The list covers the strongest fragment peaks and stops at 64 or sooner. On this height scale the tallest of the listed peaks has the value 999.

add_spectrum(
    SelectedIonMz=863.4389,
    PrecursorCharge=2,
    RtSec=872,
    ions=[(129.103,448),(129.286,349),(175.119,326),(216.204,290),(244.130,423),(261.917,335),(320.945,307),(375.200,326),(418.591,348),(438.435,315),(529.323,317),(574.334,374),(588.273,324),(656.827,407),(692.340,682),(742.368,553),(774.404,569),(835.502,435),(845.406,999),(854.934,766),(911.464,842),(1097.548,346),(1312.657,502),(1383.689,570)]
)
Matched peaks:
m/z 175.119: y1 +R
m/z 574.334: y5
m/z 774.404: y7 +EA
m/z 911.464: y8 +H
m/z 1097.548: y9 +W
m/z 1312.657: y11 +SQ
m/z 656.827: y11++
m/z 1383.689: y12 +A
m/z 692.340: y12++
m/z 244.130: b2 +DK
m/z 854.934: prec-NH3++
Matches: {"DKVASQWHEATAQVR": "99%"}
Theoretical neutral mass: 1724.8594 Da
Error: +2.2 ppm
Share of listed intensity explained: 52%
Cleavages seen: 8 of 14

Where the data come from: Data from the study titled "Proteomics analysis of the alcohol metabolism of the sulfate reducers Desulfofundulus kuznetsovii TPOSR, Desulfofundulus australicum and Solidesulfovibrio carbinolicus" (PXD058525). Sample details: material: cells; genotype: wild type; treatment: electron donor: ethanol; dose: 20 mM; medium: sulfate basal medium with cobalt and vitamin B12; time: mid-exponential phase. Digestion: trypsin. Data were collected with HCD fragmentation on Orbitrap Exploris 480.